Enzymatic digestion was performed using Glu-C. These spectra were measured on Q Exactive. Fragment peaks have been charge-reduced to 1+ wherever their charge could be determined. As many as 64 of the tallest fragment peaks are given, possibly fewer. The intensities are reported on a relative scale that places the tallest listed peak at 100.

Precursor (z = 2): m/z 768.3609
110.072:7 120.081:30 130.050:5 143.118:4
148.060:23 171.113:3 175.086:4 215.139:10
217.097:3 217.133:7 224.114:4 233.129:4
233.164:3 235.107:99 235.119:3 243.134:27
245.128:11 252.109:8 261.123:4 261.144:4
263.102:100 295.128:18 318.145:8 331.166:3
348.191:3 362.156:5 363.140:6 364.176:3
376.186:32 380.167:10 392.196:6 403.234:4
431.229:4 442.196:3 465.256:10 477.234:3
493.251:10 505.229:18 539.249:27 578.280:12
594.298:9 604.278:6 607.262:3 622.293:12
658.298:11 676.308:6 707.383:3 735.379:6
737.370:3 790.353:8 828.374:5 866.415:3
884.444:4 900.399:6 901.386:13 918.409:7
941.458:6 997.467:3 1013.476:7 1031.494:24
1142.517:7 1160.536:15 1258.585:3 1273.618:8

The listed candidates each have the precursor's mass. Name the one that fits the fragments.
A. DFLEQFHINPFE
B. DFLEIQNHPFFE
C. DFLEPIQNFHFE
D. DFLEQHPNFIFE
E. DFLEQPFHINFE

B

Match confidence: very high, 99%
Fragment assignments: 110.07 is immonium H; 120.08 is immonium F; 130.05 is y1-H2O; 148.06 is y1; 215.14 is internal LE-CO; 217.13 is internal PF-CO; 224.11 is internal NH-CO; 235.11 is a2; 235.12 is internal HP; 243.13 is internal LE; 245.13 is internal PF; 252.11 is internal NH; 263.10 is b2; 295.13 is y2; 348.19 is a3; 376.19 is b3; 380.17 is internal QNH; 392.20 is internal PFF; 442.20 is y3; 477.23 is a4; 493.25 is internal IQNH; 505.23 is b4; 539.25 is y4; 658.30 is y5-H2O; 676.31 is y5; 790.35 is y6; 900.40 is y7-H2O; 901.39 is y7-NH3; 918.41 is y7; 997.47 is b8; 1013.48 is y8-H2O; 1031.49 is y8; 1142.52 is y9-H2O; 1160.54 is y9; 1273.62 is y10